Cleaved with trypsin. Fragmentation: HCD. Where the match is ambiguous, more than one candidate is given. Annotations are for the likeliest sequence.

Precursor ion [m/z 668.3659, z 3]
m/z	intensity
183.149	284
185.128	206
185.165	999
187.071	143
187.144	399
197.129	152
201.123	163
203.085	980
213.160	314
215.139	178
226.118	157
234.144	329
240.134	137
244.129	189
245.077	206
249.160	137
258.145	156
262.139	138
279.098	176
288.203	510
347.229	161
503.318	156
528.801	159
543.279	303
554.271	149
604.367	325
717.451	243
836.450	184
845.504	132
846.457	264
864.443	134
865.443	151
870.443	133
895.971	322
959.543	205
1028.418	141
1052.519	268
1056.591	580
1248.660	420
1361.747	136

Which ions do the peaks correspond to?
y2 +SK (234.144) | y3 +I (347.229) | y5 +GV (503.318) | y6 +T (604.367) | y7 +I (717.451) | y8 +Q (845.504) | y9 +N (959.543) | y12 +GMT (1248.660) | y13 +I (1361.747) | y17++ (895.971) | b2 +IV (213.160) | y4-NH3++ (215.139) | a2 (185.165) | internal TGV-H2O (240.134) | internal TGV (258.145)

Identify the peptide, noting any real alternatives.
1. IVGEDKIGMTNQITGVISK	high, 99%